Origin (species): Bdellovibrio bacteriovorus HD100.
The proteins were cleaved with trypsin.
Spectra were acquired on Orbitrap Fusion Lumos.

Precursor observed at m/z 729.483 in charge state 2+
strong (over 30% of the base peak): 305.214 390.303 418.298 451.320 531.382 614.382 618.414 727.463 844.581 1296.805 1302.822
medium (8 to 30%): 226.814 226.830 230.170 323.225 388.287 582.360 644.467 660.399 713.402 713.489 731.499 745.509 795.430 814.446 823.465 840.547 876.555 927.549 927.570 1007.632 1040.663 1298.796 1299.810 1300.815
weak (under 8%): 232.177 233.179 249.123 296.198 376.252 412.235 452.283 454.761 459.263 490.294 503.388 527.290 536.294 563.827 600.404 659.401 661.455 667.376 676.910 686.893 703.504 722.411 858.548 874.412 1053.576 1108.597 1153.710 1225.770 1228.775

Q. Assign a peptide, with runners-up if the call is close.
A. [+304.2071]-IISILYK[+304.2071]
Confidence: 0.99

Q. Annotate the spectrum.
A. 418.298 b1, 531.382 b2, 451.320 y1, 305.214 whole tag, 844.581 b5, 614.382 y2, 390.303 a1, 727.463 y3, 618.414 b3, 731.499 b4, 1040.663 y6, 713.489 b4-H2O, 840.547 y4, 503.388 a2, 703.504 a4, 600.404 b3-H2O

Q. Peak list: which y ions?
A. y1, y2, y3, y4 and y6.